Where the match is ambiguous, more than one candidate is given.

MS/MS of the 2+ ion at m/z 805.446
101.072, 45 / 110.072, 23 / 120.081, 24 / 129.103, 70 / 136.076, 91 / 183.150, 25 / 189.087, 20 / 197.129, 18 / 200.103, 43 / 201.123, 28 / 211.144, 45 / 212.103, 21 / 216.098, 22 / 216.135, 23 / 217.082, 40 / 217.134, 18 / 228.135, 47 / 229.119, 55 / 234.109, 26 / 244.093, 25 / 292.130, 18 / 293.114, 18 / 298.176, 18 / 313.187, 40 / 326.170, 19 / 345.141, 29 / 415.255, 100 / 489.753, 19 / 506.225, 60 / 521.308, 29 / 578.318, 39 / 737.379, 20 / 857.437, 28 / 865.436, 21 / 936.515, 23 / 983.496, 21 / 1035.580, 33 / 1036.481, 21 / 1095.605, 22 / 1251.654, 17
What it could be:
1. IDASKPPNLVTDQVL (highly likely, 85%)
2. other (less likely, 15%)
Modifications: none; Bond coverage: 5 of 14; Source protein: Adenylate kinase (LOC116301898, A0A6P8IJK9); Protein positions: 234-248; Residues the ladder does not order: I1-D2, A3-K5, P6-L9, T11-D12, Q13-L15
Peak assignments:
1095.605  y_10
229.119  b_2
936.515  b_9
1035.580  b_10
1251.654  b_12
201.123  a_2
101.072  Q immonium

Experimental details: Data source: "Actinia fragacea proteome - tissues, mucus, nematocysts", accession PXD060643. The sample material stems from Actinia fragacea. Sample details: extract: SDT buffer protein extract, trypsin digest. Proteins were proteolysed with trypsin. Setup: Q Exactive HF, HCD.